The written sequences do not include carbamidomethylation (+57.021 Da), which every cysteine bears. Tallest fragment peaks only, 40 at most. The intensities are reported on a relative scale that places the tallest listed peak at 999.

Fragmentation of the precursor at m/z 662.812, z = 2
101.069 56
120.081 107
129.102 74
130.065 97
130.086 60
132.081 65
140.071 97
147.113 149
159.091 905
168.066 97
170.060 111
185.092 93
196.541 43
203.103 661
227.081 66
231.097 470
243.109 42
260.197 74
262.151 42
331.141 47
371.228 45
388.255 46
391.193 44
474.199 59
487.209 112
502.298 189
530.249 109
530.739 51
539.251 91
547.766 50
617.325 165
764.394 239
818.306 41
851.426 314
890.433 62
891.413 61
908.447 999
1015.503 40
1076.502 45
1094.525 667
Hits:
* TEWGSFDNQLK [very strong]
Chemical formula: C59H85N15O20
Calculated monoisotopic mass: 1323.6095 Da
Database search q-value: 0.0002
Taxon: Sordaria macrospora
Matched peaks: [(908.447, "y8"), (159.091, "Imm-W"), (1094.525, "y9"), (203.103, "a2"), (231.097, "b2"), (851.426, "y7"), (764.394, "y6"), (502.298, "y4"), (617.325, "y5"), (147.113, "y1"), (120.081, "Imm-F"), (539.251, "y9-NH3++"), (260.197, "y2"), (129.102, "y1-H2O"), (890.433, "y8-H2O"), (891.413, "y8-NH3"), (130.086, "y1-NH3"), (474.199, "b4"), (101.069, "Imm-Q"), (547.766, "y9++"), (331.141, "internal WGS"), (388.255, "y3"), (371.228, "y3-NH3"), (243.109, "internal NQ")]

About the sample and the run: Derived from Sordaria macrospora. Sample details: strain: R19027 (wild type); genotype: wild type; genome: PRJNA391581; material: mycelium; time: 7 days; medium: BMM liquid medium; method: trypsin digestion, pH 8. The digest was prepared with trypsin.